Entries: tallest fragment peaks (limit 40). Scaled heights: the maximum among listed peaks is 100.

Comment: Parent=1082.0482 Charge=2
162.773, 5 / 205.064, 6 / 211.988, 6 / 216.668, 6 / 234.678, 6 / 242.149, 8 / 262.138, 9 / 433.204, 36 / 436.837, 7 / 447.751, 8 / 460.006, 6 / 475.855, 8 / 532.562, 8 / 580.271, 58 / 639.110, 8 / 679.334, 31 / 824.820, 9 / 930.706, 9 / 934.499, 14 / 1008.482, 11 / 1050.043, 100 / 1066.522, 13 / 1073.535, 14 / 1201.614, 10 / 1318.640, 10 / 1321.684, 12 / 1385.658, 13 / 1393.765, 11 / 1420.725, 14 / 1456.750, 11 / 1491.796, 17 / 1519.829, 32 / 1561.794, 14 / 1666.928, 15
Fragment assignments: y2 +DK 262.138; y4 +GN 433.204; y5 +F 580.271; y6 +V 679.334; y9 +GVV 934.499; b2 +GM(+15.99) 205.064; b13 1385.658; b10-CH4SO 1066.522; b13-CH4SO 1321.684; prec-CH4SO^2 1050.043; prec-NH3^2 1073.535
Interpretation: GM(+15.99)ALNLERDNVGVVVFGNDK [good]
Mods: oxidation on M2
Calculated mass: 2162.0790 Da
Explained intensity: 56%
Measured neutral mass: 2162.082 Da

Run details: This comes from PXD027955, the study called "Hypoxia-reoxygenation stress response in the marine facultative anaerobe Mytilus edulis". Derived from Mytilus edulis. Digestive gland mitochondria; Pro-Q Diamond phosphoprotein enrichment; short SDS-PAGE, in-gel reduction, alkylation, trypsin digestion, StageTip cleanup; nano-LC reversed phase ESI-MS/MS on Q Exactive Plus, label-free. Recorded for this sample: material: digestive gland mitochondria; extract: phosphoprotein enrichment; treatment: hypoxia-reoxygenation (10 min anoxia, 15 min reoxygenation). Digested with trypsin.